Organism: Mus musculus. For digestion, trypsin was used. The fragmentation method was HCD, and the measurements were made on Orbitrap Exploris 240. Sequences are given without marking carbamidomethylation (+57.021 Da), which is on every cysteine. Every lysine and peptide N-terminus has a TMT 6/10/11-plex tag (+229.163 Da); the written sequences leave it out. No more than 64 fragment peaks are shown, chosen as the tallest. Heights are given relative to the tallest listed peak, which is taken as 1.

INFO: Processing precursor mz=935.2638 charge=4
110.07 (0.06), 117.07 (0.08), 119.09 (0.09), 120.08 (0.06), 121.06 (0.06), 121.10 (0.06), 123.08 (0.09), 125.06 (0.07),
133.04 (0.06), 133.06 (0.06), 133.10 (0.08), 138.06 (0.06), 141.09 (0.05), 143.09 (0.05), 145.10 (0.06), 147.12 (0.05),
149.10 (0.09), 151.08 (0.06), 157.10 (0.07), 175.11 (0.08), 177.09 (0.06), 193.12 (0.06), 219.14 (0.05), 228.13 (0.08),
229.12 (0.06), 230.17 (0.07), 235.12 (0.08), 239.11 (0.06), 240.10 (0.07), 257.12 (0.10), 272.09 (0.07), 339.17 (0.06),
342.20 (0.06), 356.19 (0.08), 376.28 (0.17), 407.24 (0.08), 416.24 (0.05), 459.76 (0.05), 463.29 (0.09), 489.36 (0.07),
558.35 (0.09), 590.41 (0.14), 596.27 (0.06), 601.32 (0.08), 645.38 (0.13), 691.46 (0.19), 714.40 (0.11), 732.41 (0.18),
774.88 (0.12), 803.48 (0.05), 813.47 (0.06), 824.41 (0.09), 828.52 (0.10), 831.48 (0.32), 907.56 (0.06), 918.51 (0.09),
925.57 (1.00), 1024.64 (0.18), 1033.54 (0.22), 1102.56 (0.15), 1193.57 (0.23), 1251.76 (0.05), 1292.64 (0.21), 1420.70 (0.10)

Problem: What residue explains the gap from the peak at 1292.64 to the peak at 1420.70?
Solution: The gap amounts to 128.06; the matching residue is glutamine (Q) at residue mass 128.06.

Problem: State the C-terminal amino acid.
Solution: Lysine, i.e. K.

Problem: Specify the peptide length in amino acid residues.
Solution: A total of 29 residues.

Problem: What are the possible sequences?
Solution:
1. TNLSSVSDCVQQVVELLQEQNIVPHTTIK (confidence 0.99)

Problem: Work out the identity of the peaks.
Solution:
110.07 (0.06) [Imm-H], 117.07 (0.08) [unknown], 119.09 (0.09) [unknown], 120.08 (0.06) [unknown], 121.06 (0.06) [unknown], 121.10 (0.06) [unknown], 123.08 (0.09) [unknown], 125.06 (0.07) [unknown],
133.04 (0.06) [Imm-C(cam)], 133.06 (0.06) [unknown], 133.10 (0.08) [unknown], 138.06 (0.06) [unknown], 141.09 (0.05) [unknown], 143.09 (0.05) [unknown], 145.10 (0.06) [unknown], 147.12 (0.05) [unknown],
149.10 (0.09) [unknown], 151.08 (0.06) [unknown], 157.10 (0.07) [unknown], 175.11 (0.08) [unknown], 177.09 (0.06) [unknown], 193.12 (0.06) [unknown], 219.14 (0.05) [unknown], 228.13 (0.08) [internal NL],
229.12 (0.06) [internal VE], 230.17 (0.07) [tag ion], 235.12 (0.08) [internal PH], 239.11 (0.06) [internal HT], 240.10 (0.07) [unknown], 257.12 (0.10) [internal QQ], 272.09 (0.07) [unknown], 339.17 (0.06) [unknown],
342.20 (0.06) [internal VEL], 356.19 (0.08) [internal VQQ], 376.28 (0.17) [y1], 407.24 (0.08) [unknown], 416.24 (0.05) [unknown], 459.76 (0.05) [unknown], 463.29 (0.09) [y6 2+], 489.36 (0.07) [y2],
558.35 (0.09) [b3], 590.41 (0.14) [y3], 596.27 (0.06) [unknown], 601.32 (0.08) [unknown], 645.38 (0.13) [b4], 691.46 (0.19) [y4], 714.40 (0.11) [b5-H2O], 732.41 (0.18) [b5],
774.88 (0.12) [unknown], 803.48 (0.05) [a6], 813.47 (0.06) [b6-H2O], 824.41 (0.09) [unknown], 828.52 (0.10) [y5], 831.48 (0.32) [b6], 907.56 (0.06) [y6-H2O], 918.51 (0.09) [b7],
925.57 (1.00) [y6], 1024.64 (0.18) [y7], 1033.54 (0.22) [b8], 1102.56 (0.15) [unknown], 1193.57 (0.23) [b9], 1251.76 (0.05) [y9], 1292.64 (0.21) [b10], 1420.70 (0.10) [b11]

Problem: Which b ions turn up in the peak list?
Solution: b3, b4, b5, b6, b7, b8, b9, b10 and b11.